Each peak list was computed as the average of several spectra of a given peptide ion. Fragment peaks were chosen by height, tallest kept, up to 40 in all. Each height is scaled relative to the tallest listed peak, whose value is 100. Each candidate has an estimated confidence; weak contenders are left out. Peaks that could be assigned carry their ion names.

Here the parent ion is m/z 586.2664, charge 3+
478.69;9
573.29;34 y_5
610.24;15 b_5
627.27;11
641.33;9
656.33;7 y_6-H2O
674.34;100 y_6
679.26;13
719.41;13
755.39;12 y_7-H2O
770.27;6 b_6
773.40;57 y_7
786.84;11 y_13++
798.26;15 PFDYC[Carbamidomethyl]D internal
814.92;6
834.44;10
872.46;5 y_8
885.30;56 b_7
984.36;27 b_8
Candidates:
1. SPFDYC[Carbamidomethyl]DVVTSTTHK | 99%
Calculated monoisotopic mass: 1755.7774 Da
Intensity explained: 83%
Cleavages seen: 7 of 14

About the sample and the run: Organism of origin: Zea mays. For these spectra the fragmentation method was CID.